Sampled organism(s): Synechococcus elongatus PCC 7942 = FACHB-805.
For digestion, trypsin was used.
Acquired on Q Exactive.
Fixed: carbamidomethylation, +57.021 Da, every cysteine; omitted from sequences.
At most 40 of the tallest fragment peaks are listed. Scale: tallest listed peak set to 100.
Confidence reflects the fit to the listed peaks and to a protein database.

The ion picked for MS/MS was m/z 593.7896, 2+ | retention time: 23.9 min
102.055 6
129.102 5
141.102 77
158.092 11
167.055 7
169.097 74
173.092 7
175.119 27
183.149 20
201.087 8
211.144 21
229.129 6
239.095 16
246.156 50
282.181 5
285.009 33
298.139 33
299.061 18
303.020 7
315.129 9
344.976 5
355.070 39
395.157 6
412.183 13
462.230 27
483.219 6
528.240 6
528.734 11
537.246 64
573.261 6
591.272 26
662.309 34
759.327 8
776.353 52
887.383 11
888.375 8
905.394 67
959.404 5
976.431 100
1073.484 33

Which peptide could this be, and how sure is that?
IPAENAESEAR
Match confidence: 0.99

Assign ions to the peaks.
976.431 = y9, 141.102 = int PA-28, 169.097 = int PA, 905.394 = y8, 537.246 = y10^2+, 776.353 = y7, 246.156 = y2, 662.309 = y6, 298.139 = int PAE, 1073.484 = y10, 175.119 = y1, 462.230 = y4, 591.272 = y5, 211.144 = b2, 183.149 = a2, 412.183 = int PAEN, 528.734 = y10-17^2+, 158.092 = y1-17, 887.383 = y8-18, 315.129 = int AEN, 201.087 = int AE, 888.375 = y8-17, 759.327 = y7-17, 173.092 = int AE-28, 483.219 = int PAENA, 573.261 = y5-18, 102.055 = imm E, 229.129 = y2-17, 528.240 = y10-18^2+, 282.181 = b3, 959.404 = y9-17